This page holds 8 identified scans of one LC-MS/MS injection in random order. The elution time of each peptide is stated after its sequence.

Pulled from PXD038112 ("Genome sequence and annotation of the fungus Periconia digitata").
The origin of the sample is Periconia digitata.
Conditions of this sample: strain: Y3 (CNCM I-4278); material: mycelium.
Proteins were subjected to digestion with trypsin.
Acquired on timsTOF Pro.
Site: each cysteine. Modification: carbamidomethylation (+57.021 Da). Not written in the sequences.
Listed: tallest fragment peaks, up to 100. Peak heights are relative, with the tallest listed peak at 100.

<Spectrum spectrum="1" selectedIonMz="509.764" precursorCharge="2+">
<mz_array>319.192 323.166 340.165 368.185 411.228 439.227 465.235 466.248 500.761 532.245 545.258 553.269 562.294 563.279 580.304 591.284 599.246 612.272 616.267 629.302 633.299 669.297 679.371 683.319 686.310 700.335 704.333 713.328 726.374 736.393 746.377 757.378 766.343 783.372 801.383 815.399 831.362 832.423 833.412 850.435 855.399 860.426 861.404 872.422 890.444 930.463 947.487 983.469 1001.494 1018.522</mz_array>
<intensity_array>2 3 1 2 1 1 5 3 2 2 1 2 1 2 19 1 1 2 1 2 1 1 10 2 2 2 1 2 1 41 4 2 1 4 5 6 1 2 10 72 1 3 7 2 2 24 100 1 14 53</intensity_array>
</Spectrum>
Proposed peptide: APNGVNFTAK (confidence 99%)
Peak identities: [(319.192, "y_3"), (439.227, "b_5"), (500.761, "precursor-H2O(2+)"), (553.269, "b_6"), (562.294, "y_5-H2O"), (563.279, "y_5-NH3"), (580.304, "y_5"), (629.302, "internal-PNGVNF"), (679.371, "y_6"), (700.335, "b_7"), (736.393, "y_7"), (783.372, "b_8-H2O"), (801.383, "b_8"), (832.423, "y_8-H2O"), (833.412, "y_8-NH3"), (850.435, "y_8"), (855.399, "b_9-NH3"), (872.422, "b_9"), (930.463, "y_9-NH3"), (947.487, "y_9"), (1018.522, "precursor")]
RT (min): 13.2

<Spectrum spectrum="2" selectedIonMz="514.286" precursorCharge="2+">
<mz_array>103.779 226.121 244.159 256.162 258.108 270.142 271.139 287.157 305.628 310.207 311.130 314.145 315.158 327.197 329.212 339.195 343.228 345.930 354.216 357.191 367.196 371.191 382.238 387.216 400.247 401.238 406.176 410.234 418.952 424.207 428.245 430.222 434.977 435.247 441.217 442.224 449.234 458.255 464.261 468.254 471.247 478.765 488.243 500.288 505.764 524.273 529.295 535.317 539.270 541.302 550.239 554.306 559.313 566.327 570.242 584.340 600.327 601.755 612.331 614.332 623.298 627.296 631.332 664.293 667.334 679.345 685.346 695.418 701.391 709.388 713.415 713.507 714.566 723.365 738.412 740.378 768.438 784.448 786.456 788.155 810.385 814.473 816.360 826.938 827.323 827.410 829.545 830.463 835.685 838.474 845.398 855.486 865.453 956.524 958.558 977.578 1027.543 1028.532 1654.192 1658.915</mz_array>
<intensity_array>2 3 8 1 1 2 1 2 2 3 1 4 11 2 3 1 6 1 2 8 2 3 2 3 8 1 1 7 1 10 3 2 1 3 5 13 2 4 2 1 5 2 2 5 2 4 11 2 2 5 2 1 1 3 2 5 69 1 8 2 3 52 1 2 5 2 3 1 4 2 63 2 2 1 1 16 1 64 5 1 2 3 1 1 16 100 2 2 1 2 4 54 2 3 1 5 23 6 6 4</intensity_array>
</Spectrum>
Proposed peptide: ATAALAADVPK (confidence 99%)
Peak identities: [(226.121, "b_3-H2O"), (244.159, "y_2"), (256.162, "internal-AAL"), (315.158, "b_4"), (327.197, "internal-AALA"), (343.228, "y_3"), (371.191, "internal-LAAD"), (410.234, "b_5-H2O"), (428.245, "b_5"), (458.255, "y_4"), (478.765, "y_10(2+)"), (505.764, "precursor-NH3(2+)"), (529.295, "y_5"), (600.327, "y_6"), (667.334, "b_8-H2O"), (685.346, "b_8"), (695.418, "y_7-H2O"), (713.415, "y_7"), (784.448, "y_8"), (838.474, "y_9-NH3"), (855.486, "y_9"), (956.524, "y_10")]
RT (min): 17.2

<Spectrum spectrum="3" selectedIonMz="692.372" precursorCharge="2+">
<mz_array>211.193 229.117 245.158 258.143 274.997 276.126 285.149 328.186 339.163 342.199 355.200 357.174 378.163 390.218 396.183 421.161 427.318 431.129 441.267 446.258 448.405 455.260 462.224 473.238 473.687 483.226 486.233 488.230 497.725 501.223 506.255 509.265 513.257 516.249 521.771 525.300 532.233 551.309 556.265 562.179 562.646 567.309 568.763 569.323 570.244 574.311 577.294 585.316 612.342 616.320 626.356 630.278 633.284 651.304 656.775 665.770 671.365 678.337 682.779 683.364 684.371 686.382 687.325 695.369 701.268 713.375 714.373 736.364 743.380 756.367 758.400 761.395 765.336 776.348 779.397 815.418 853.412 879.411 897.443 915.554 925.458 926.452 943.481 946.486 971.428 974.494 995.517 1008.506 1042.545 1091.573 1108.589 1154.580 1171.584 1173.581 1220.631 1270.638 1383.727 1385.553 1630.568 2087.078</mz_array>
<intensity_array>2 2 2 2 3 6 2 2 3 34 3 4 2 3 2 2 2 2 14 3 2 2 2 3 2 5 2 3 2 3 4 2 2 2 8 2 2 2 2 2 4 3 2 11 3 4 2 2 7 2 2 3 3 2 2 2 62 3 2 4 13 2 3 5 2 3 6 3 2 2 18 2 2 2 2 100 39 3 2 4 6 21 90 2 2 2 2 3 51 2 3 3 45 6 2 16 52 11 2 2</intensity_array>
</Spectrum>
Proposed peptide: IVEVQGSPQGIEK (confidence 99%)
Peak identities: [(229.117, "internal-VE"), (258.143, "y_2-H2O"), (328.186, "internal-VEV"), (339.163, "internal-EVQ-H2O"), (342.199, "b_3"), (357.174, "internal-EVQ"), (441.267, "b_4"), (446.258, "y_4"), (513.257, "y_10-NH3(2+)"), (521.771, "y_10(2+)"), (551.309, "b_5-H2O"), (569.323, "b_5"), (574.311, "y_5"), (577.294, "y_11-H2O(2+)"), (671.365, "y_6"), (683.364, "precursor-H2O(2+)"), (695.369, "b_7-H2O"), (713.375, "b_7"), (758.400, "y_7"), (815.418, "y_8"), (925.458, "y_9-H2O"), (926.452, "y_9-NH3"), (943.481, "y_9"), (995.517, "b_10"), (1042.545, "y_10"), (1091.573, "b_11-NH3"), (1108.589, "b_11"), (1171.584, "y_11"), (1270.638, "y_12"), (1383.727, "precursor")]
RT (min): 17.0

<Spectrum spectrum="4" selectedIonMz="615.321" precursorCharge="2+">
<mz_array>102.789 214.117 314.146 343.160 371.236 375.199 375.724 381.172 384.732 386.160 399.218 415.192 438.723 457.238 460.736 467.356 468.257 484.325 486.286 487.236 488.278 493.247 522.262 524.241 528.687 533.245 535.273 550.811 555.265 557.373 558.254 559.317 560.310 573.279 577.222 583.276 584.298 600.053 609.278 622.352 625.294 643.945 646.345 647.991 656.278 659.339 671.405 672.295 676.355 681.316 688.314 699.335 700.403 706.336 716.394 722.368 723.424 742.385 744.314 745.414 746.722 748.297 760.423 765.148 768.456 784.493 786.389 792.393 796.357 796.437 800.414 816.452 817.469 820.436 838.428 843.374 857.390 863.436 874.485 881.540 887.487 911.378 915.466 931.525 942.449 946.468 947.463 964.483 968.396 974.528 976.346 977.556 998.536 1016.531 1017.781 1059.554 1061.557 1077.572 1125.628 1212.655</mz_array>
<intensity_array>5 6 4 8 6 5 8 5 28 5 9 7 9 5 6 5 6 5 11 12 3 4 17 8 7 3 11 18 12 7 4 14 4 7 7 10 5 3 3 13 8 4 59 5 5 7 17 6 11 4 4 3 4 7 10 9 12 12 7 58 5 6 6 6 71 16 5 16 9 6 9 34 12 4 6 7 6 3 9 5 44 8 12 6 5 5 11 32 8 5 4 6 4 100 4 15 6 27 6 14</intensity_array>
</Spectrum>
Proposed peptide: NVEAAVSAIAER (confidence 99%)
Peak identities: [(214.117, "b_2"), (343.160, "b_3"), (375.199, "y_3"), (488.278, "y_4"), (559.317, "y_5"), (584.298, "b_6"), (646.345, "y_6"), (745.414, "y_7"), (816.452, "y_8"), (838.428, "b_9-NH3"), (887.487, "y_9"), (1016.531, "y_10")]
RT (min): 25.1

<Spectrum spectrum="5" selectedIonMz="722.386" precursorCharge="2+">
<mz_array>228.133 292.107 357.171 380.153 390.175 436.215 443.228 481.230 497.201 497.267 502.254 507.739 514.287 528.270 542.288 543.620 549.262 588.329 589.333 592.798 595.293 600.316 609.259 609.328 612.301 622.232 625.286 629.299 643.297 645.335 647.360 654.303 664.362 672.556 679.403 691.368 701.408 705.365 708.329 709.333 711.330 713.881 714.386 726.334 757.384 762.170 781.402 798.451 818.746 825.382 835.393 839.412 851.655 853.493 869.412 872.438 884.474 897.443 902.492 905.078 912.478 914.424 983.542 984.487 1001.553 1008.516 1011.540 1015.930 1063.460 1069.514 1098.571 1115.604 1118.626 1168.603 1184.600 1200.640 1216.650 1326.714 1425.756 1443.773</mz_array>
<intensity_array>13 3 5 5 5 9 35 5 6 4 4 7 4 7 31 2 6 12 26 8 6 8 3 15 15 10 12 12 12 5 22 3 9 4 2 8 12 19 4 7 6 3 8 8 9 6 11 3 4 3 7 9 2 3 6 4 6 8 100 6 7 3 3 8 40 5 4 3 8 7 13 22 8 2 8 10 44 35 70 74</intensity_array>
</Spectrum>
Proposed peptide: VQTNVSNIQEAIK (confidence 99%)
Peak identities: [(228.133, "b_2"), (443.228, "b_4"), (542.288, "b_5"), (588.329, "y_5"), (600.316, "y_11-NH3(2+)"), (612.301, "b_6-NH3"), (701.408, "y_6"), (713.881, "precursor-NH3(2+)"), (726.334, "b_7-NH3"), (798.451, "y_7-NH3"), (839.412, "b_8-NH3"), (884.474, "y_8-H2O"), (902.492, "y_8"), (983.542, "y_9-H2O"), (1001.553, "y_9"), (1098.571, "y_10-NH3"), (1115.604, "y_10"), (1184.600, "b_11"), (1216.650, "y_11"), (1326.714, "y_12-H2O"), (1443.773, "precursor")]
RT (min): 21.9

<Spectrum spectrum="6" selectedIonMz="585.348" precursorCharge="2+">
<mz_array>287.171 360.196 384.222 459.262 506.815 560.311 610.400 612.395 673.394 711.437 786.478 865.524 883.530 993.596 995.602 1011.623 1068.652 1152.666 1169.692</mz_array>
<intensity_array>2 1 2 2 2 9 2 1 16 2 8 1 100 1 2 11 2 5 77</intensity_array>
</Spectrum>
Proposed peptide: TGKPILTVAGGR (confidence 99%)
Peak identities: [(287.171, "b_3"), (360.196, "y_4"), (384.222, "b_4"), (459.262, "y_5"), (560.311, "y_6"), (673.394, "y_7"), (711.437, "b_7"), (786.478, "y_8"), (865.524, "y_9-H2O"), (883.530, "y_9"), (1011.623, "y_10"), (1068.652, "y_11"), (1169.692, "precursor")]
RT (min): 12.4

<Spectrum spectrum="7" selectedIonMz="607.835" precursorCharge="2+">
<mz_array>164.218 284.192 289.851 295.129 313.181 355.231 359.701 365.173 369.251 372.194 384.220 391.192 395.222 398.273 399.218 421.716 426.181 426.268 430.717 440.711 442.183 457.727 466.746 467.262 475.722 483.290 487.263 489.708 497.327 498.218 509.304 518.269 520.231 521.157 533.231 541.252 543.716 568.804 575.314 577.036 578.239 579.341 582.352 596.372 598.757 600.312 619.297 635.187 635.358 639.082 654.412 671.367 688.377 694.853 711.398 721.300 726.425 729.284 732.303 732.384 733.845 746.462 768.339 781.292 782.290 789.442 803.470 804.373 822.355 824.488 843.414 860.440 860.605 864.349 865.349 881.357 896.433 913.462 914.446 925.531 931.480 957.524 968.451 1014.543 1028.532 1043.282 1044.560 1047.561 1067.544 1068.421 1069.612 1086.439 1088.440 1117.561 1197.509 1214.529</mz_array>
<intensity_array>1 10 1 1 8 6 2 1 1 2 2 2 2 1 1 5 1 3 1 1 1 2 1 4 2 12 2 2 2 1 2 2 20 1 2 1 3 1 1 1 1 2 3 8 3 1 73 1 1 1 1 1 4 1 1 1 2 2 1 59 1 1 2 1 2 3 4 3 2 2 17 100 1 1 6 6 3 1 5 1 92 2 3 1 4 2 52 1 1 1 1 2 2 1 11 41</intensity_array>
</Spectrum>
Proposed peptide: AVLAQIVETDR (confidence 99%)
Peak identities: [(284.192, "b_3"), (355.231, "b_4"), (391.192, "y_3"), (421.716, "y_7-H2O(2+)"), (426.268, "internal-LAQI"), (430.717, "y_7(2+)"), (457.727, "y_8-NH3(2+)"), (483.290, "b_5"), (520.231, "y_4"), (579.341, "b_6-NH3"), (596.372, "b_6"), (619.297, "y_5"), (732.384, "y_6"), (824.488, "b_8"), (843.414, "y_7-NH3"), (860.440, "y_7"), (913.462, "y_8-H2O"), (914.446, "y_8-NH3"), (925.531, "b_9"), (931.480, "y_8"), (1044.560, "y_9")]
RT (min): 26.6

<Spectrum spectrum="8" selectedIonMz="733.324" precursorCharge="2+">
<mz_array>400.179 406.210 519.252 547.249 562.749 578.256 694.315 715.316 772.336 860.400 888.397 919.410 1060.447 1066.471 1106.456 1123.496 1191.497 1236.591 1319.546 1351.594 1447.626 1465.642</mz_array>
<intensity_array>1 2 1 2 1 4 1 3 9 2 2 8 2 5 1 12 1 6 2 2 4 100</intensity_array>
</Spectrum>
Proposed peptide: GGDLGFFGHGDMQK (confidence 99%)
Peak identities: [(400.179, "b_5"), (406.210, "y_3"), (519.252, "a_6"), (547.249, "b_6"), (578.256, "y_5"), (694.315, "b_7"), (715.316, "y_6"), (772.336, "y_7"), (860.400, "a_9"), (888.397, "b_9"), (919.410, "y_8"), (1060.447, "b_11"), (1066.471, "y_9"), (1106.456, "y_10-NH3"), (1123.496, "y_10"), (1191.497, "b_12"), (1236.591, "y_11"), (1319.546, "b_13"), (1351.594, "y_12"), (1465.642, "precursor")]
RT (min): 23.9